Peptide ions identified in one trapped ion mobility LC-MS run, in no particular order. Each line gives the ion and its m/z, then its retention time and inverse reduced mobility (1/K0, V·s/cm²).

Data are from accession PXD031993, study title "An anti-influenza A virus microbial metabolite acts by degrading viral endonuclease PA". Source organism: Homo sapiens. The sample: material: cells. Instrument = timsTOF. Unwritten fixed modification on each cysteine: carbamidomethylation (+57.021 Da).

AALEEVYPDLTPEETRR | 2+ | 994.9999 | 44.4 min | 1.166
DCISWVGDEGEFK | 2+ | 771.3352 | 53.5 min | 1.042
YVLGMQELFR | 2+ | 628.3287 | 69.2 min | 0.947
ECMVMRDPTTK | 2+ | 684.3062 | 15.0 min | 0.972
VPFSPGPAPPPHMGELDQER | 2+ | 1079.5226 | 43.5 min | 1.207
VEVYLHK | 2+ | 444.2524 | 15.0 min | 0.815
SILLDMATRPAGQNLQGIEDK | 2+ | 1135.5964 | 56.5 min | 1.281
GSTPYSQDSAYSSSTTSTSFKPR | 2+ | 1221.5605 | 25.1 min | 1.259
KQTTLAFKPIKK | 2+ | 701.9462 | 11.5 min | 1.017
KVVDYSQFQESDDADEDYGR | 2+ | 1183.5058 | 31.0 min | 1.233
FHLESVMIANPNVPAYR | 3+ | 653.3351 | 57.0 min | 0.872
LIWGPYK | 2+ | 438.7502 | 44.9 min | 0.775
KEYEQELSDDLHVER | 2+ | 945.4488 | 30.6 min | 1.125
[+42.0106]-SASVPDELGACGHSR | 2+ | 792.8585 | 25.7 min | 1.036
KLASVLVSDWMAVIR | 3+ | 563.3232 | 79.9 min | 0.862
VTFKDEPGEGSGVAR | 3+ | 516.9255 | 16.8 min | 0.814
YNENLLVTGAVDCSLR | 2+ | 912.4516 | 56.6 min | 1.140
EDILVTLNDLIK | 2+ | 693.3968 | 84.0 min | 0.991
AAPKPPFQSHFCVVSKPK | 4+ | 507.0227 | 26.3 min | 0.812
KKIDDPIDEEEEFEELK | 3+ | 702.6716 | 43.1 min | 0.913
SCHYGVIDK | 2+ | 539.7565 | 10.8 min | 0.882
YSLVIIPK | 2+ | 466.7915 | 52.6 min | 0.824
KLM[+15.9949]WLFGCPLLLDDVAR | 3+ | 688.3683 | 82.8 min | 0.876
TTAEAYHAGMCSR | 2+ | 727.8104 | 9.1 min | 1.029
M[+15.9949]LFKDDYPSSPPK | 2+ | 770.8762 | 27.0 min | 1.055
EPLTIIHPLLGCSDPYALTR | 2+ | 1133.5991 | 70.3 min | 1.320
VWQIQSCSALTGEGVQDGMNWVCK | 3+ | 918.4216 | 70.3 min | 1.159
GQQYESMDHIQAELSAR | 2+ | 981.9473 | 38.5 min | 1.174
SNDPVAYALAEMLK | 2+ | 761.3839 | 83.7 min | 1.039
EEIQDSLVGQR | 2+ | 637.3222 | 28.0 min | 0.942
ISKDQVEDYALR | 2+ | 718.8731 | 28.6 min | 1.032
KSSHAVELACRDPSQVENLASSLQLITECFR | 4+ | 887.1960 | 77.3 min | 0.972
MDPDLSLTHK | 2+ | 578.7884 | 24.9 min | 0.920
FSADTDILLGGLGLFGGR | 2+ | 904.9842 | 88.1 min | 1.126
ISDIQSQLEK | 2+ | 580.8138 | 25.4 min | 0.921
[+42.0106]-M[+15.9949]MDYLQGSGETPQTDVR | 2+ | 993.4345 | 30.6 min | 1.163
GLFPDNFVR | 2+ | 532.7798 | 58.3 min | 0.882
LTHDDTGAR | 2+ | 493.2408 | 5.4 min | 0.817
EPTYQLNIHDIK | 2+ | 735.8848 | 37.4 min | 1.055
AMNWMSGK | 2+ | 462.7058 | 28.3 min | 0.802
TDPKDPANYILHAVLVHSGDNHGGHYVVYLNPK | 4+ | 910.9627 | 64.6 min | 1.067
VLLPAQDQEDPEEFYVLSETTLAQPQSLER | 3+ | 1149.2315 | 81.7 min | 1.287
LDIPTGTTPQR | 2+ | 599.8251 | 29.9 min | 0.904
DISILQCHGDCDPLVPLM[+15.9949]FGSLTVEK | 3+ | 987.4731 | 81.7 min | 1.050
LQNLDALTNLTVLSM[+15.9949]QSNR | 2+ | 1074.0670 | 71.4 min | 1.256
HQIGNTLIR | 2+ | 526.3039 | 15.5 min | 0.900
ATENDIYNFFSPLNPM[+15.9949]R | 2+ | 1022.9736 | 77.5 min | 1.168
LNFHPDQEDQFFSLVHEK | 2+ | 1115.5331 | 58.1 min | 1.241
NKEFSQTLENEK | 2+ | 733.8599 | 13.5 min | 1.002
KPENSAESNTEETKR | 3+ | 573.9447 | 6.2 min | 0.877
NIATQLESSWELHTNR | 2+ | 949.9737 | 56.8 min | 1.231
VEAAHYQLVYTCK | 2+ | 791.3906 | 28.1 min | 1.071
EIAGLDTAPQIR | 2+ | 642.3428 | 40.8 min | 0.941
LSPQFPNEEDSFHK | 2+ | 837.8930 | 33.4 min | 1.054
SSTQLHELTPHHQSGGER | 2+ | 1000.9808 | 7.4 min | 1.150
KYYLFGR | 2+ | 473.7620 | 31.5 min | 0.843
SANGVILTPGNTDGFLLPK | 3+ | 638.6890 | 81.7 min | 0.920
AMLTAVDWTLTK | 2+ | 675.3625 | 65.0 min | 0.971
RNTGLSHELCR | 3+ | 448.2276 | 8.0 min | 0.792
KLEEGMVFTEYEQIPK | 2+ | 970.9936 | 53.6 min | 1.172
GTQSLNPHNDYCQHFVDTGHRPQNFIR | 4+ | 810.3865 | 30.8 min | 0.973
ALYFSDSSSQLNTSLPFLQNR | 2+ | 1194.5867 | 78.1 min | 1.290